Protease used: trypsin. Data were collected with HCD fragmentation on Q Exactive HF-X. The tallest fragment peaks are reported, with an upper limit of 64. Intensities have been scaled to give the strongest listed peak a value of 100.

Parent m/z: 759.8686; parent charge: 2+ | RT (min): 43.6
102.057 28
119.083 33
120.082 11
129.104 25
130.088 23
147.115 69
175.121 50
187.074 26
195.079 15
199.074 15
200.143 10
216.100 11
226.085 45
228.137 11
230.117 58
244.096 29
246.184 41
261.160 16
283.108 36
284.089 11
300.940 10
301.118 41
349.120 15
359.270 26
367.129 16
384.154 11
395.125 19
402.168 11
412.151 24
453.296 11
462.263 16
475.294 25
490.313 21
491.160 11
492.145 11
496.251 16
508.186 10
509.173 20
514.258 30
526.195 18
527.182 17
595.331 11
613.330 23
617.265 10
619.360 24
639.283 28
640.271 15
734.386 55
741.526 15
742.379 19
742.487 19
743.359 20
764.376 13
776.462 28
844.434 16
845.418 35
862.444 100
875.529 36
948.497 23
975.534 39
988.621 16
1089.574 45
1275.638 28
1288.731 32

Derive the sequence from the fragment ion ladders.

For the precursor at m/z 759.8686 in charge state 2+, the neutral mass is 1517.723 Da.

Starting from water plus a proton (19.018), the y series reads from the C-terminus:
y1 147.115: +128.097 = K
y2 246.184: +99.069 = V
y3 359.270: +113.086 = L/I
y4 490.313: +131.043 = M
y5 619.360: +129.047 = E
y6 734.386: +115.026 = D
y7 862.444: +128.058 = Q
y8 975.534: +113.090 = L/I
y9 1089.574: +114.040 = N
y(n) 1275.638: +186.064 = possibly W, or A + D, or E + G
Subtracting the last y ion from MH+: 243.09 = possibly D + Q, or E + N, or G + W

b ions, from the N-terminus, starting at a proton (1.007):
b2 244.096: +243.089 = possibly D + Q, or E + N, or G + W
b3 301.118: +57.022 = G

From b 301.118, y 1089.574 and the neutral mass: 129.05 = E

These singly charged ions give only part of the sequence: [gap 243.089]GENLQDEMLVK. Each L may be isoleucine.

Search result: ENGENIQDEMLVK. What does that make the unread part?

Gap 243.089 -> EN (243.086)
Its calculated mass is 1517.703 Da, and the precursor gives 1517.723.

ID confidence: 99%
What each peak is:
- y7, 862.44
- y1, 147.12
- y6, 734.39
- b2-H2O, 226.09
- y9, 1089.57
- b3, 301.12
- y2, 246.18
- y8, 975.53
- b3-H2O, 283.11
- y7-NH3, 845.42
- b2, 244.10
- y11, 1275.64
- a1, 102.06
- b6-H2O, 639.28
- internal GE, 187.07
- y3, 359.27
- y1-H2O, 129.10
- b4-H2O, 412.15
- y5, 619.36
- y1-NH3, 130.09
- y4, 490.31
- b5-H2O, 526.20
- b5-NH3, 527.18
- y7-H2O, 844.43
- b6-NH3, 640.27
- b3-NH3, 284.09
- internal NI, 228.14
- a2, 216.10
- internal NI-CO, 200.14
Probable co-eluting peptide: TQGDQIVTTVTLNK, 2+, precursor 759.42. Ions: b2 230.12, y2 261.16, b4 402.17, y4 475.29, b7 742.38, y7 776.46, y8 875.53, y9 988.62, y12 1288.73